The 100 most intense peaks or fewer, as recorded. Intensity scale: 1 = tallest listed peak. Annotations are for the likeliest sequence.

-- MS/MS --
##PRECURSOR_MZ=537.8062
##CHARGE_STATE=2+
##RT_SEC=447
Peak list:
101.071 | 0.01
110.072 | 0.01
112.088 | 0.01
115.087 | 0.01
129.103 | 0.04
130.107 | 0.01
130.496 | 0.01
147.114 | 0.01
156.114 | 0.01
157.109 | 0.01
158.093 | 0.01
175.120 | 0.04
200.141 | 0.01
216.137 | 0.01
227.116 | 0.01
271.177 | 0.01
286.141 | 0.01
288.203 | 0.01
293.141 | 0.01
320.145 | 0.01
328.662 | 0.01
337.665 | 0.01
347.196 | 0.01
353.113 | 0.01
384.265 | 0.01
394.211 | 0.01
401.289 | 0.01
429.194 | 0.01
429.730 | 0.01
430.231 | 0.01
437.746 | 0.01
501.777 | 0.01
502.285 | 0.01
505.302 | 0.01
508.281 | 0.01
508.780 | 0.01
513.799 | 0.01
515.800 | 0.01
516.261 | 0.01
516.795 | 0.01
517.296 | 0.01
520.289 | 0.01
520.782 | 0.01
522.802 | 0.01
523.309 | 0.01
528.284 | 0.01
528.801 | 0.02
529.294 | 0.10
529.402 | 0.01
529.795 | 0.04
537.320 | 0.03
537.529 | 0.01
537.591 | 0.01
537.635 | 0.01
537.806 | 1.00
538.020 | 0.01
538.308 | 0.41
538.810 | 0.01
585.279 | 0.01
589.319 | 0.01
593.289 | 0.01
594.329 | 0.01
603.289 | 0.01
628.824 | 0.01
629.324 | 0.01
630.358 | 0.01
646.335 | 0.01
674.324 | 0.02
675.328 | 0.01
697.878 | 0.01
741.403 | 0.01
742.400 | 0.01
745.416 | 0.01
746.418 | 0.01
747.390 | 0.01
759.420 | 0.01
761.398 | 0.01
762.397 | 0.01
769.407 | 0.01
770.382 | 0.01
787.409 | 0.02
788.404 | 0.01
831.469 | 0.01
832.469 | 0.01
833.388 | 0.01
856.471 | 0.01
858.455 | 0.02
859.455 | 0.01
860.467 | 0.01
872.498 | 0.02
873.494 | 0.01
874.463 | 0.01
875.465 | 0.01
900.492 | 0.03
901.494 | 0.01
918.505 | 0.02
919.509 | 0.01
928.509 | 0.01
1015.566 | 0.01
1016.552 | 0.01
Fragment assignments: y1 (175.120), y2 (288.203), y3 (401.289), y8 (831.469), y9 (918.505), b5 (516.261), b6 (603.289), b7 (674.324), b7(2+) (337.665), b8 (787.409), b8(2+) (394.211), b9 (900.492), y1-H2O (157.109), y1-NH3 (158.093), y2-NH3 (271.177), y3-NH3 (384.265), b2-NH3 (227.116), b6-H2O (585.279), b6-H2O(2+) (293.141), b7-H2O(2+) (328.662), b8-H2O (769.407), b8-NH3 (770.382), a8 (759.420), a9 (872.498), p-H2O(2+) (528.801), p-NH3(2+) (529.294), p(2+) (537.806), immonium Q (101.071), immonium R-NH3 (112.088), p-NH3(2+) M+1 (529.795), p(2+) M+1 (538.308), p(2+) M+2 (538.810), b7 M+1 (675.328), y8 M+1 (832.469), a9 M+1 (873.494), b9 M+1 (901.494), y9 M+1 (919.509)
Proposed peptide: RSGSQSALLR
Match confidence: 99%
PTMs: none | Molecular formula: C43H79N17O15 | Backbone bonds with an ion: 7 of 9 | Protein match: Large ribosomal subunit protein uL4 (rplD, A0A8S0WEH9) | Residues: 45-54 | Organism: Acididesulfobacillus acetoxydans | Observed mass: 1073.598 Da | Stretches of unproven order: G3-Q5

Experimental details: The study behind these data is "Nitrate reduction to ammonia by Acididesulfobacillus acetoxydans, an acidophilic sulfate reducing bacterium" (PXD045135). Source organism: Acididesulfobacillus acetoxydans. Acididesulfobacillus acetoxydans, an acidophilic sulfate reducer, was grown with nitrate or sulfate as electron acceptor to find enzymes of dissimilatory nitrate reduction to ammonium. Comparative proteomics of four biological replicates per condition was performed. Conditions of this sample: strain: DSM 29876; material: cells; medium: anoxic basal medium with glycerol and yeast extract; time: mid-exponential phase; treatment: nitrate as electron acceptor (20 mM nitrate). Protease used: trypsin. The instrument was Orbitrap Exploris 480, and the fragmentation method was HCD.